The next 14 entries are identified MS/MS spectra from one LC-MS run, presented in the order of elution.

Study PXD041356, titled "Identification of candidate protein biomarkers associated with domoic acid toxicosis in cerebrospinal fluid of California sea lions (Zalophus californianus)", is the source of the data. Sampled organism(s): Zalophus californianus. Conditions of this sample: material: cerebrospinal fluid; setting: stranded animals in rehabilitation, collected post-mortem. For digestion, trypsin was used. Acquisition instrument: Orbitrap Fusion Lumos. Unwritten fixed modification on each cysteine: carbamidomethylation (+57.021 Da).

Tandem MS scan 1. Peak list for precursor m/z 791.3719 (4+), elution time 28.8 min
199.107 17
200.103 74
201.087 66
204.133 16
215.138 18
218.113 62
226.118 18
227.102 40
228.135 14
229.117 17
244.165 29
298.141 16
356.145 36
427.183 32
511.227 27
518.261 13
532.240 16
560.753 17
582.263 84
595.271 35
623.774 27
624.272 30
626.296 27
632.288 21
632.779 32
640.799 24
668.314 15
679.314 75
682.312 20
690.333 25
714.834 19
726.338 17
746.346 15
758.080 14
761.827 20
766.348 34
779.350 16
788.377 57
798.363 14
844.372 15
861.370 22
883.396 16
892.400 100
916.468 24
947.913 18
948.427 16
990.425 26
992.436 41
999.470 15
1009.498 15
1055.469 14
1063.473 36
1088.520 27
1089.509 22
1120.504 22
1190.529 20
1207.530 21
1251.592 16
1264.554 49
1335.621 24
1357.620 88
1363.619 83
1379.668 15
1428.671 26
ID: VPQGSKDPAEGGGAQPEEAPGDGDKPEETQGK, probability 0.90
Bonds covered: 10 of 31
Annotation: 204.133: y2, 226.118: internal APG, 298.141: internal PAE, 356.145: internal PEE, 427.183: internal PEEA, 582.263: b13-NH3++, 595.271: y17+++, 626.296: b14++, 679.314: y13++, 690.333: b15++, 714.834: y14++, 779.350: y15++, 788.377: y7, 883.396: y17-H2O++, 892.400: y17++, 916.468: y8, 947.913: y18-NH3++, 1009.498: b10, 1088.520: y10, 1251.592: b14, 1357.620: y13, 1379.668: b15, 1428.671: y14
Probable second peptide in the scan: ASSQHAPSPEAGSGVQA (2+), giving 218.113: y2, 511.227: b5, 766.348: b8, 992.436: b10, 999.470: y11, 1063.473: b11, 1120.504: b12, 1207.530: b13, 1264.554: b14, 1335.621: y14, 1363.619: b15

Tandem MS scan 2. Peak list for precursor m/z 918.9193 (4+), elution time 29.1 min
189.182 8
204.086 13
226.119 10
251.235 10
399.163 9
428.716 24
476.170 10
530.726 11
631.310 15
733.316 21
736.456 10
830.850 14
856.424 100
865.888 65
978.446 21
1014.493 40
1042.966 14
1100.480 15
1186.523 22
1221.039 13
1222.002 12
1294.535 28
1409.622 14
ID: KGDSSSGSGGGSSGGGSRPPAPQEDTASEAGTPQGEAQAR, probability 0.90
Bonds covered: 10 of 39
Annotation: 226.119: internal PQ, 428.716: y8++, 631.310: y6, 733.316: b18++, 856.424: y8, 865.888: b21++, 978.446: b23++, 1014.493: y10, 1042.966: b24++, 1100.480: b25++, 1186.523: b27++, 1221.039: b28-H2O++, 1294.535: b29++

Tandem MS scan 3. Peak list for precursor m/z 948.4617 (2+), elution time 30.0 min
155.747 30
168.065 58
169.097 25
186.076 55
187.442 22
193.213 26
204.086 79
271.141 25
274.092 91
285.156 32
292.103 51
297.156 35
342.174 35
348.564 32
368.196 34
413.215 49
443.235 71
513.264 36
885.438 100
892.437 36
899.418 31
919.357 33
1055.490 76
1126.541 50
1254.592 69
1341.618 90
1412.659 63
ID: GAAAAAAASGAAGGGGGAGAGAPGGGR, probability 0.90
Bonds covered: 9 of 26
Annotation: 271.141: b4, 285.156: internal AAAA, 297.156: internal AGAP, 342.174: b5, 413.215: b6, 443.235: y5, 1055.490: y15, 1126.541: b17, 1254.592: b19, 1341.618: y19, 1412.659: y20

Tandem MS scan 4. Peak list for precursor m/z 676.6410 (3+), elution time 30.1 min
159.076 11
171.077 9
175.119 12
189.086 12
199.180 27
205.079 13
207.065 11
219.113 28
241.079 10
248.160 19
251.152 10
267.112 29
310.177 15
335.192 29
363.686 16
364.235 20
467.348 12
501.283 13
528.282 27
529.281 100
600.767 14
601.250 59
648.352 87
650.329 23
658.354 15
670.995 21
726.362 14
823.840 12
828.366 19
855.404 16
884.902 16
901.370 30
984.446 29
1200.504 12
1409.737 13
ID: IIHEDGYSEEECKQYK, probability 0.90
Bonds covered: 7 of 15
Annotation: 199.180: a2, 310.177: y2, 363.686: y5++, 364.235: b3, 600.767: y9++, 601.250: y14+++, 726.362: y5, 823.840: y13-H2O++, 855.404: y6, 901.370: y14++, 984.446: y7

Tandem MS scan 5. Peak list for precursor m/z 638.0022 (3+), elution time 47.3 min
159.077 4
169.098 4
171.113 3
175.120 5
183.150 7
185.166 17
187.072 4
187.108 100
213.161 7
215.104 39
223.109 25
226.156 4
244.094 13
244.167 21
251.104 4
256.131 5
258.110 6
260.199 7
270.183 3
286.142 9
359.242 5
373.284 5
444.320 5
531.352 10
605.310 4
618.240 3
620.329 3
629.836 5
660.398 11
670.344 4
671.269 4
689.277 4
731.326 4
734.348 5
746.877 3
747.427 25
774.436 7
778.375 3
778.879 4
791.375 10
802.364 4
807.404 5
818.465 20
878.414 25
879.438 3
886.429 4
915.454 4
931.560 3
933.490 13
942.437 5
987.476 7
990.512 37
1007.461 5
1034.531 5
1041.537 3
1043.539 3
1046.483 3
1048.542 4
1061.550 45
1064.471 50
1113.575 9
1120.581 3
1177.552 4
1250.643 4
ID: KVADALTTAVAHM(+15.99)DDLPK, probability 0.90
Bonds covered: 5 of 17
Annotation: 226.156: y2-H2O, 244.167: y2, 670.344: y6-CH4SO, 734.348: y6, 778.375: b15++, 778.879: b15++ 13C, 807.404: y15++, 942.437: y8, 1048.542: y10-CH4SO, 1250.643: y12-CH4SO
Probable second peptide in the scan: DVAGDASESALLK (2+), giving 215.104: b2, 260.199: y2, 286.142: b3, 373.284: y3, 444.320: y4, 531.352: y5, 660.398: y6, 747.427: y7, 818.465: y8, 933.490: y9, 990.512: y10, 1061.550: y11

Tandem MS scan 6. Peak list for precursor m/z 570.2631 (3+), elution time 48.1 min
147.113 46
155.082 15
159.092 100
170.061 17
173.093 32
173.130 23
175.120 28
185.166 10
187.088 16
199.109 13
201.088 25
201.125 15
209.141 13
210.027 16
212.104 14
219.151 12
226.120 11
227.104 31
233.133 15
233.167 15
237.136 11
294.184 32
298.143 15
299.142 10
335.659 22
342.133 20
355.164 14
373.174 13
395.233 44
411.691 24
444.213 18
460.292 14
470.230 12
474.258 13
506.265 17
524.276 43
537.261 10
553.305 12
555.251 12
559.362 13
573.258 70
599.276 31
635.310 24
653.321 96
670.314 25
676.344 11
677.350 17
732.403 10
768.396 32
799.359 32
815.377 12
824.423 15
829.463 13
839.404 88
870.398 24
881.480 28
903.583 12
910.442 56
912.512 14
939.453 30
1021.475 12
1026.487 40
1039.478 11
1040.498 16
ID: AEKDEPEAWEETFK, probability 0.99
Bonds covered: 11 of 13
Annotation: 147.113: y1, 159.092: imm(W), 173.093: a2, 199.109: internal EP-CO, 201.088: b2, 227.104: internal EP, 294.184: y2, 298.143: internal PEA, 335.659: b6++, 342.133: internal DEP, 355.164: internal EKD-H2O, 373.174: internal EKD, 395.233: y3, 411.691: y6-NH3++, 444.213: b4, 470.230: internal KDEP, 506.265: y4-H2O, 524.276: y4, 555.251: b5-H2O, 573.258: b5, 635.310: y5-H2O, 653.321: y5, 670.314: b6, 799.359: b7, 839.404: y6, 870.398: b8, 910.442: y7, 1021.475: y8-H2O, 1039.478: y8

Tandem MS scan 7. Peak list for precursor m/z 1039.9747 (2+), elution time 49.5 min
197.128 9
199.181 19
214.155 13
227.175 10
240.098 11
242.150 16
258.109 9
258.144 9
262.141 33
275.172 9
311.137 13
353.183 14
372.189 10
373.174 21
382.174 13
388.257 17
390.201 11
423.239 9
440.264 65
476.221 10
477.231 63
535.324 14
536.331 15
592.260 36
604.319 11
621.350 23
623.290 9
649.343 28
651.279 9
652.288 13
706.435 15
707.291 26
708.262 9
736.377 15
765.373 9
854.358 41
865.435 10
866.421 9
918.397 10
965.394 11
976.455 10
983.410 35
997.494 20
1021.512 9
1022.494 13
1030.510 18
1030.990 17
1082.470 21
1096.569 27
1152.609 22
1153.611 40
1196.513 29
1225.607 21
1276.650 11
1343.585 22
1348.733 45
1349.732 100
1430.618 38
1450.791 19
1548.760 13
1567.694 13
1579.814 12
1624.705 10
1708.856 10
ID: ILNNGHSFNVEFDDSQDK, probability 0.99
Bonds covered: 14 of 17
Annotation: 199.181: a2, 227.175: b2, 262.141: y2, 372.189: y3-H2O, 373.174: y3-NH3, 390.201: y3, 477.231: y4, 592.260: y5, 621.350: a6, 649.343: b6, 707.291: y6, 736.377: b7, 854.358: y7, 865.435: b8-H2O, 866.421: b8-NH3, 918.397: y16-NH3++, 965.394: y8-H2O, 983.410: y8, 997.494: b9, 1030.990: precursor-H2O++, 1082.470: y9, 1096.569: b10, 1196.513: y10, 1225.607: b11, 1343.585: y11, 1430.618: y12, 1567.694: y13, 1624.705: y14

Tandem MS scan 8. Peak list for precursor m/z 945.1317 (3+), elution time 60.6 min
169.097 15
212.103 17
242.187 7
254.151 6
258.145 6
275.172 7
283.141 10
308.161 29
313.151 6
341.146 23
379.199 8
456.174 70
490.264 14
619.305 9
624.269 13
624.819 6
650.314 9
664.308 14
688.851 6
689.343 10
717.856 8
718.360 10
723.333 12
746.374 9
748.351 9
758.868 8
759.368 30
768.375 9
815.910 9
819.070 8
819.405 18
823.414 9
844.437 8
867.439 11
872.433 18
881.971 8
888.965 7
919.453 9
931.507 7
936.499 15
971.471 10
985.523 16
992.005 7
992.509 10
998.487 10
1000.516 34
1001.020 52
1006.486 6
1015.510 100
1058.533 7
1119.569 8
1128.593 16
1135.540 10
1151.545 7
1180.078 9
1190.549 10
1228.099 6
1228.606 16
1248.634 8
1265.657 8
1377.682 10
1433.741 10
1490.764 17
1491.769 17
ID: (-17.03)-QVPAPGGEDPAVNQGPAHLPGLEESQQK, probability 0.90
Bonds covered: 12 of 27
Annotation: 212.103: internal PGG, 258.145: y2-NH3, 275.172: y2, 283.141: internal QGP, 308.161: b3, 341.146: internal PGGE, 379.199: b4, 456.174: internal PGGED, 490.264: y4, 619.305: y5, 624.819: y11-NH3++, 748.351: y6, 992.005: y19-NH3++, 992.509: y19-NH3++ 13C, 998.487: y9-NH3, 1000.516: y19++, 1001.020: y19++ 13C, 1015.510: y9, 1128.593: y10, 1228.099: y24++, 1228.606: y24++ 13C, 1248.634: y11-NH3, 1265.657: y11, 1433.741: y13, 1490.764: y14, 1491.769: y14 13C

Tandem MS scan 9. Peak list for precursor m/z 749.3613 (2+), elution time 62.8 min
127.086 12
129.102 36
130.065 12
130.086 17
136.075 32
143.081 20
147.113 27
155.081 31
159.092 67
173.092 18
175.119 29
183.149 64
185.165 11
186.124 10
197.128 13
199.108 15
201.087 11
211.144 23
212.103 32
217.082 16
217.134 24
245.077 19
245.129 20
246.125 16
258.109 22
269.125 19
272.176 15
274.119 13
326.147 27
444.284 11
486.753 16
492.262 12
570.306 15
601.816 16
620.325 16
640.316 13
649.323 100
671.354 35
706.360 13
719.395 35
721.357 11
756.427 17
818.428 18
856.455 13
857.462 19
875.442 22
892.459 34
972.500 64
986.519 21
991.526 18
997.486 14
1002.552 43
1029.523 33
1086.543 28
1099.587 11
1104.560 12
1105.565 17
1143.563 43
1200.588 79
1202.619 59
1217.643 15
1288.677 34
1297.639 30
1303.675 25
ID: AEPGGGGPGFTFTFR, probability 0.99
Bonds covered: 11 of 14
Annotation: 173.092: a2, 175.119: y1, 201.087: b2, 212.103: internal PGG, 269.125: internal PGGG, 326.147: internal PGGGG, 486.753: y8++, 570.306: y4, 640.316: y13-H2O++, 649.323: y13++, 671.354: y5, 818.428: y6, 875.442: y7, 972.500: y8, 1029.523: y9, 1086.543: y10, 1143.563: y11, 1200.588: y12, 1297.639: y13

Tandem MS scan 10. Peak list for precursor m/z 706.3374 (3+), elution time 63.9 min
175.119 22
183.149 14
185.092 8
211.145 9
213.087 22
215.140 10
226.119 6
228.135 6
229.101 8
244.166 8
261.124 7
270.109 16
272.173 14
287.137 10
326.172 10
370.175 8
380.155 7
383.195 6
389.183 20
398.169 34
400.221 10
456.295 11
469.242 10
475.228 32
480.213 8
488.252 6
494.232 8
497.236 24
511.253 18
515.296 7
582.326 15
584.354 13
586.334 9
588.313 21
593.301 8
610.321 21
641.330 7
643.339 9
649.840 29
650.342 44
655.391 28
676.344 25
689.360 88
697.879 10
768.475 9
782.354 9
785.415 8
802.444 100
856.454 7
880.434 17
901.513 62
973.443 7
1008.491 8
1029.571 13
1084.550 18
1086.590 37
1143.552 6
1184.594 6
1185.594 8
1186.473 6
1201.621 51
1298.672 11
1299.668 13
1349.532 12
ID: GVMDHLEQQAQGFPQEFR, probability 0.90
Bonds covered: 6 of 17
Annotation: 175.119: y1, 226.119: y3++, 676.344: y5, 782.354: b7, 880.434: y7, 1008.491: y8

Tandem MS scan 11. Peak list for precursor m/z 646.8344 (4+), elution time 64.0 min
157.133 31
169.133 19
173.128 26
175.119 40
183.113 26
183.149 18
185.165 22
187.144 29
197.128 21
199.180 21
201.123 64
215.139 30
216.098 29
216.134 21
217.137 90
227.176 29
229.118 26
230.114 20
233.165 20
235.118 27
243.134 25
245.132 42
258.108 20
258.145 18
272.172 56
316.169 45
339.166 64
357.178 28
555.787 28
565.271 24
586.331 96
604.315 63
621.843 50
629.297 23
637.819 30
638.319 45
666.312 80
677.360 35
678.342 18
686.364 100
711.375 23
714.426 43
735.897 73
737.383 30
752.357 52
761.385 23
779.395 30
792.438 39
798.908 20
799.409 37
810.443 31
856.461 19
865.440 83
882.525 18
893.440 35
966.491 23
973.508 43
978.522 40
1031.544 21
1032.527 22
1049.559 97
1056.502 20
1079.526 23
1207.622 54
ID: SQTQTLESLEFIPHHVGAFSVEK, probability 0.90
Bonds covered: 6 of 22
Annotation: 216.098: b2, 258.145: y2-H2O, 555.787: y10++, 604.315: y11++, 737.383: y7, 798.908: y14++, 799.409: y14++ 13C, 973.508: y9, 1207.622: y11
Probable second peptide in the scan: SKPLTLLEYNLTMDTAK (3+), giving 216.134: b2, 666.312: y6, 779.395: y7, 882.525: b8, 893.440: y8, 1056.502: y9

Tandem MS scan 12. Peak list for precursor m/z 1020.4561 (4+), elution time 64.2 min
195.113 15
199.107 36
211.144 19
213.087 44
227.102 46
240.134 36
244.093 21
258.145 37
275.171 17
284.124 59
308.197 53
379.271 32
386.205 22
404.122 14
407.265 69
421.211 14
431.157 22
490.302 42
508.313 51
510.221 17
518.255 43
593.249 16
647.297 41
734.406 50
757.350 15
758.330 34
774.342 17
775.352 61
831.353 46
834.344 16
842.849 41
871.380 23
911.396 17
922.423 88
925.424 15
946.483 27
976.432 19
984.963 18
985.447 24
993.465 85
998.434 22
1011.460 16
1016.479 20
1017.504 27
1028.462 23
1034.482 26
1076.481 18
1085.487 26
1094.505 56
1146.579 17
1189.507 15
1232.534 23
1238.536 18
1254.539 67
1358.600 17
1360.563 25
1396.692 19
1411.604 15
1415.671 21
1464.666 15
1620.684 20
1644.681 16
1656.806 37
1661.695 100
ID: NECFLSHKDDNPGFPPLVTPEPDAM(+15.99)CTAFQENEQK, probability 0.90
Bonds covered: 14 of 34
Annotation: 195.113: internal PP, 199.107: internal TP, 211.144: internal PL, 213.087: internal PD, 227.102: internal PE, 244.093: b2, 258.145: y2-NH3, 275.171: y2, 284.124: internal PDA, 308.197: internal PPL, 386.205: y3-H2O, 404.122: b3, 407.265: internal PPLV, 431.157: internal PDAM(+15.99), 508.313: internal PPLVT, 510.221: internal PEPDA, 518.255: y4, 647.297: y5, 757.350: y6-H2O, 758.330: y6-NH3, 775.352: y6, 831.353: b14++, 834.344: y14-NH3++, 842.849: y14++, 922.423: y7, 976.432: y8-NH3, 993.465: y8, 1034.482: b18++, 1094.505: y9, 1254.539: y10, 1360.563: b11, 1620.684: y14-CH4SO, 1644.681: b14-NH3, 1661.695: b14

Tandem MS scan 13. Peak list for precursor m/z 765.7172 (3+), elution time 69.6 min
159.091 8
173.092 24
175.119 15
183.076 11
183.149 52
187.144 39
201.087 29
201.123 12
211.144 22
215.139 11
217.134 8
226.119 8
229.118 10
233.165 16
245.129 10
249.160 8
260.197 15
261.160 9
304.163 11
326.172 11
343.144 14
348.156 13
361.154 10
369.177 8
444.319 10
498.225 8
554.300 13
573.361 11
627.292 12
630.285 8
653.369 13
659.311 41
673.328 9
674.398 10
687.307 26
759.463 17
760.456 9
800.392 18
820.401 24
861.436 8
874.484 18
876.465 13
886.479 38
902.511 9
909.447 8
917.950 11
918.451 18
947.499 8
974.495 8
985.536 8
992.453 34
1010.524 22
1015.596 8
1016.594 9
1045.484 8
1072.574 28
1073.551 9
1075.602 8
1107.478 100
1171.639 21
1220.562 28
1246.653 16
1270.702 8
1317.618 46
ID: DHINFPGFSGVNPLIGPNDER, probability 0.90
Bonds covered: 7 of 20
Annotation: 175.119: y1, 304.163: y2, 627.292: b5, 630.285: y5, 687.307: y6, 800.392: y7, 1010.524: y9
Probable second peptide in the scan: EAFLNTEDKGDSLDSVEALIK (3+), giving 201.087: b2, 260.197: y2, 348.156: b3, 444.319: y4, 573.361: y5, 759.463: y7, 874.484: y8, 1246.653: y12

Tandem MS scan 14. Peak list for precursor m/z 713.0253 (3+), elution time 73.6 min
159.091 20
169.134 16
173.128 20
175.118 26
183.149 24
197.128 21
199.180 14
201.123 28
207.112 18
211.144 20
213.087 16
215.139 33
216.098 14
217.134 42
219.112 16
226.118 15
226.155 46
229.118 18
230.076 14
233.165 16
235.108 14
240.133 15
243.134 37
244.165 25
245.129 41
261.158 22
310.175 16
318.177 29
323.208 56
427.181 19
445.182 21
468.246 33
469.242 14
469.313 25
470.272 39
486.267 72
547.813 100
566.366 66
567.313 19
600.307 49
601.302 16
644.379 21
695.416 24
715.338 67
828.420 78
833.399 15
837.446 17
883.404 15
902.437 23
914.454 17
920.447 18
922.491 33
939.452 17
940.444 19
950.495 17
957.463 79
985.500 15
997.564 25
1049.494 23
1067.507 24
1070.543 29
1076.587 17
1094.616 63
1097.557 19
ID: GGGSGFISGLSFLELDNPAGNK, probability 0.90
Bonds covered: 9 of 21
Annotation: 226.118: internal PAG, 261.158: y2, 318.177: y3, 445.182: b6-H2O, 469.242: y5-NH3, 486.267: y5, 600.307: y6, 715.338: y7, 828.420: y8, 902.437: b11-H2O, 920.447: b11, 939.452: y9-H2O, 940.444: y9-NH3, 957.463: y9, 1049.494: b12-H2O, 1067.507: b12, 1070.543: y10